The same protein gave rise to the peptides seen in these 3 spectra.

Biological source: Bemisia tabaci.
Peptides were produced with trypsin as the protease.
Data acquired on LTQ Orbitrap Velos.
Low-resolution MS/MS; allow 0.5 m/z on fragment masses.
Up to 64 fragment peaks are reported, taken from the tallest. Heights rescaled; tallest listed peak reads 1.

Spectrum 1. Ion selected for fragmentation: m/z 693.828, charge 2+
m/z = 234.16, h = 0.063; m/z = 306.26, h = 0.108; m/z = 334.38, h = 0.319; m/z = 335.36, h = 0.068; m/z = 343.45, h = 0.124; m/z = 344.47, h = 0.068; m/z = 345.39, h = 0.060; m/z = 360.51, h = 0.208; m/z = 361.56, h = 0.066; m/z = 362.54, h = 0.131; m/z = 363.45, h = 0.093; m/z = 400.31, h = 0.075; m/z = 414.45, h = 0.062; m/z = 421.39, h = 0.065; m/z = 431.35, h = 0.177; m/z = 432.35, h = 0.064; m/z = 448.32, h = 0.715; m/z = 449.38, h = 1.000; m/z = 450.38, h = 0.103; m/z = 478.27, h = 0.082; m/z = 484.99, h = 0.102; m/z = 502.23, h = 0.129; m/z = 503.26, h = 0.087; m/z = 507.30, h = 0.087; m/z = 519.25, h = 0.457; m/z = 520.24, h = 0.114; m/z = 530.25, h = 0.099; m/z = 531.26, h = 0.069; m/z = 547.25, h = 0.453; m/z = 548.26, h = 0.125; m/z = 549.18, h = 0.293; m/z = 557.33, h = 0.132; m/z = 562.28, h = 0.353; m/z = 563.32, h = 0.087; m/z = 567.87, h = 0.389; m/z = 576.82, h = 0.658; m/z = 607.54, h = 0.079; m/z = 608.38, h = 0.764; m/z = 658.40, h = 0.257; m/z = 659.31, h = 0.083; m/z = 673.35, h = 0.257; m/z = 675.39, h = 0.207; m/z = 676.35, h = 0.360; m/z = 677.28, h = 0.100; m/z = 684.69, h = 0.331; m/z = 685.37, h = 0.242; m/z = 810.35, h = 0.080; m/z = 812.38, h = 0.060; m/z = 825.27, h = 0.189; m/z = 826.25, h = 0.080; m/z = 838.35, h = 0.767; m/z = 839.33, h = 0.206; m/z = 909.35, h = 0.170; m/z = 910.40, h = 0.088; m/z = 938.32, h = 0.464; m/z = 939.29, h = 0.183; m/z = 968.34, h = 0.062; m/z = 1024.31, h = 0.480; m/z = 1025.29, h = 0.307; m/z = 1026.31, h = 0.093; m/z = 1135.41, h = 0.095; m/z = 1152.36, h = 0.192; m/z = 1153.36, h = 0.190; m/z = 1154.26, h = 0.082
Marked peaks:
234.16: y2
449.38: y4
450.38: y4 M+1
478.27: b4
549.18: b5
562.28: y5
563.32: y5 M+1
576.82: y10 2+
658.40: y11 2+
673.35: y6-H2O
684.69: parent-H2O 2+
825.27: b7
826.25: b7 M+1
838.35: y7
839.33: y7 M+1
909.35: y8
910.40: y8 M+1
938.32: b8
939.29: b8 M+1
1024.31: y9
1135.41: b10-H2O or y10-NH3
1152.36: y10
Interpretation: AYQDAFEISQSK (99%)

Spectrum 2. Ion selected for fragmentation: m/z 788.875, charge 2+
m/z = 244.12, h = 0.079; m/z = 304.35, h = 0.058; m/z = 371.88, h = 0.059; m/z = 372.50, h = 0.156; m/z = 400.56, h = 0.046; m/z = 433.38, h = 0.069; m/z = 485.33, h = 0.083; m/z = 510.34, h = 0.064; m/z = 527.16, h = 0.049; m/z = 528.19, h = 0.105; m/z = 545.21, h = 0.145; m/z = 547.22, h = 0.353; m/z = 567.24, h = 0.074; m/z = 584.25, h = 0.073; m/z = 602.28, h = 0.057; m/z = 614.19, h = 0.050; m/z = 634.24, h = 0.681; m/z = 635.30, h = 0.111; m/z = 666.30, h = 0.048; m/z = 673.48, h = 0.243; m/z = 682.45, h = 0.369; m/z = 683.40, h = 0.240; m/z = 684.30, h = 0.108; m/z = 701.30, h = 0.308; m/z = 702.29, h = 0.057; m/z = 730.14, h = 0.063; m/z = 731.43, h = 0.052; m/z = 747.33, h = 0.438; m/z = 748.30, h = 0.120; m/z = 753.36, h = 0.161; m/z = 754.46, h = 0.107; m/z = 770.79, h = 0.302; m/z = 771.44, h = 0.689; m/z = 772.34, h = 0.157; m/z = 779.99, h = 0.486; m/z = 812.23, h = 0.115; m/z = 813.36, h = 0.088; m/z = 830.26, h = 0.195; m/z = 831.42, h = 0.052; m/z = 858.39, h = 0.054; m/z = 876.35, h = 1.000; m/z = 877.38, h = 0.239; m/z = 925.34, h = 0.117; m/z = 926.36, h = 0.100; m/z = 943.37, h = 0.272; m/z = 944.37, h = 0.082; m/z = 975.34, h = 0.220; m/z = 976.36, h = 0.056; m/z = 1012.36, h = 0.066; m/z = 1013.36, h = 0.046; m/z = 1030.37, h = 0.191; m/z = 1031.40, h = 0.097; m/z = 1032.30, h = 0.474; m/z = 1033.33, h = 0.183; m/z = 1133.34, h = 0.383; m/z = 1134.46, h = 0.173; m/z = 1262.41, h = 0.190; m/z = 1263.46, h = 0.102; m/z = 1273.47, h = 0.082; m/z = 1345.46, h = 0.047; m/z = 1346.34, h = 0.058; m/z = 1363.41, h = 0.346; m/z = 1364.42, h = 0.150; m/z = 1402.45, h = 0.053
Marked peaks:
527.16: b5-H2O
528.19: b5-NH3
545.21: b5
547.22: y4
567.24: y10 2+
584.25: b6-H2O
602.28: b6
634.24: y5
635.30: y5 M+1
682.45: y12 2+
701.30: b7
702.29: b7 M+1
730.14: y6-NH3
747.33: y6
748.30: y6 M+1
779.99: parent-H2O 2+
812.23: b8-H2O
830.26: b8
831.42: b8 M+1
858.39: y7-H2O
876.35: y7
877.38: y7 M+1
925.34: b9-H2O
943.37: b9
944.37: b9 M+1
975.34: y8
976.36: y8 M+1
1012.36: b10-H2O
1030.37: b10
1031.40: b10 M+1
1032.30: y9
1033.33: y9 M+1
1133.34: y10
1134.46: y10 M+1
1262.41: y11
1263.46: y11 M+1
1273.47: b12
1345.46: y12-H2O
1346.34: y12-NH3
1363.41: y12
1364.42: y12 M+1
1402.45: b13
Interpretation: NVTETGVELSNEER (99%)

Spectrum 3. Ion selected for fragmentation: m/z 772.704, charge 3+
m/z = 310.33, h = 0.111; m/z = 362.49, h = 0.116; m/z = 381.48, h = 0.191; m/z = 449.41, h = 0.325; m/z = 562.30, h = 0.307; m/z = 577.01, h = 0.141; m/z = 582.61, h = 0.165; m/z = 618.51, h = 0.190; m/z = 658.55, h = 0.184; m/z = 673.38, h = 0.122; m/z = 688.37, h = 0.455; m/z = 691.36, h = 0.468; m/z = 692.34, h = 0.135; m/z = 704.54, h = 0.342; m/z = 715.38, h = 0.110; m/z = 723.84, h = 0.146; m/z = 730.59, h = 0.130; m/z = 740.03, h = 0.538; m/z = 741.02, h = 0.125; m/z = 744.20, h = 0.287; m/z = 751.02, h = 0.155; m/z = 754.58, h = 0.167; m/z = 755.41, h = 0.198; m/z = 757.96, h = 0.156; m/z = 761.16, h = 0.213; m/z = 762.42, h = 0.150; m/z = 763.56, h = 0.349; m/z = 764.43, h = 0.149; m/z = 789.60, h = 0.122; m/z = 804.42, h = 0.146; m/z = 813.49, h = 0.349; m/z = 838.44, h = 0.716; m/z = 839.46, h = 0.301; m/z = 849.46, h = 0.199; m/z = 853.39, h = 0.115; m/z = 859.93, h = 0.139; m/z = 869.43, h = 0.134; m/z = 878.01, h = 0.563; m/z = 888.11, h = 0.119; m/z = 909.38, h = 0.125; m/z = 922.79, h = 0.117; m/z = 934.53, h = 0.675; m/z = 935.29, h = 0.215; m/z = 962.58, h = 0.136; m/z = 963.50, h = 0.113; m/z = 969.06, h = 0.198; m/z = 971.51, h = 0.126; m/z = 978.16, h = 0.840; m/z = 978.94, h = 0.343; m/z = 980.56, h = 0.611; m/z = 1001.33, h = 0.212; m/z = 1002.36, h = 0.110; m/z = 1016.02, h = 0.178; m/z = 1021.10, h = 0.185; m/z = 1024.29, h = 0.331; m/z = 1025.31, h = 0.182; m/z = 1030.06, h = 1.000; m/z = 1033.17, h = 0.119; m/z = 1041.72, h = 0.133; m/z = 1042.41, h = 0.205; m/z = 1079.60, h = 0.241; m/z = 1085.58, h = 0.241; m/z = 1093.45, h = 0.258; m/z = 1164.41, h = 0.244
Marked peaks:
449.41: y4
562.30: y5
577.01: y10 2+
658.55: y11 2+
673.38: y6-H2O
691.36: y6
692.34: y6 M+1
704.54: b13 2+
740.03: b14 2+
757.96: y13 2+
813.49: b15 2+
838.44: y7
839.46: y7 M+1
878.01: b16 2+
909.38: y8
922.79: y16 2+
934.53: b17 2+
969.06: b18-H2O 2+
978.16: b18 2+
980.56: y17 2+
1001.33: b10
1002.36: b10 M+1
1024.29: y9
1025.31: y9 M+1
1030.06: y18 2+
1033.17: b19-H2O 2+
1042.41: b19 2+
1079.60: y19 2+
1085.58: b20 2+
1164.41: b11
Interpretation: SAVVDDSQKAYQDAFEISQSK (99%)

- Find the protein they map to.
  14-3-3 protein zeta (BEMITA_LOCUS9589, A0A7S5HG75).

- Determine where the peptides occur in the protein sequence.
  NVTETGVELSNEER (30-43), SAVVDDSQKAYQDAFEISQSK (141-161), AYQDAFEISQSK (150-161).

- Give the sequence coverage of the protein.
  14% of the sequence (35 out of 247 residues).